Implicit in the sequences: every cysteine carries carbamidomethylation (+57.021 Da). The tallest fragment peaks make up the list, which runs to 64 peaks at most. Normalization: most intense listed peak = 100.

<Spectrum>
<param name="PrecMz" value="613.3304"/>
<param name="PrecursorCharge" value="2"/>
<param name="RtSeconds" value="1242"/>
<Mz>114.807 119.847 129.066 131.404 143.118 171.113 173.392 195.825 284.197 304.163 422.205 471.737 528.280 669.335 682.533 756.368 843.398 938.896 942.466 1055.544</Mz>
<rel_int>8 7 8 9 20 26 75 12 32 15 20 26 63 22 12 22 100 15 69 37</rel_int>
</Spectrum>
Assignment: AVIVSSHVEER
Estimated confidence: near certain, 99%
Mods: none; Molecular formula: C52H88N16O18; Theoretical neutral mass: 1224.6463 Da; Precursor error: -0.0 ppm; From protein: Electron transfer flavoprotein subunit alpha (etfA, A0A0D8FSW0); Location: 184-194; Protein's organism: Ferrimicrobium acidiphilum; Observed mass: 1224.646 Da; Residues the ladder does not order: A1-V2, H7-E9, E10-R11
Peak identities: a2 (143.118), b2 (171.113), b3 (284.197), y2 (304.163), y7++ (422.205), y8++ (471.737), y9++ (528.280), y5 (669.335), y6 (756.368), y7 (843.398), y8 (942.466), y9 (1055.544)

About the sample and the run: The analysed material came from Ferrimicrobium acidiphilum DSM 19497. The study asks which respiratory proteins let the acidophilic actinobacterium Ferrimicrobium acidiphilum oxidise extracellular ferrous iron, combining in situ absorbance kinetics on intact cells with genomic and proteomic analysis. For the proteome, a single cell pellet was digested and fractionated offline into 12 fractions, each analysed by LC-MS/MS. Sample conditions: run type: fraction series; strain: DSM 19497; material: cells; fraction: basic reverse phase fraction 04. Proteins were subjected to digestion with trypsin. Spectra were recorded on Orbitrap Fusion using HCD fragmentation.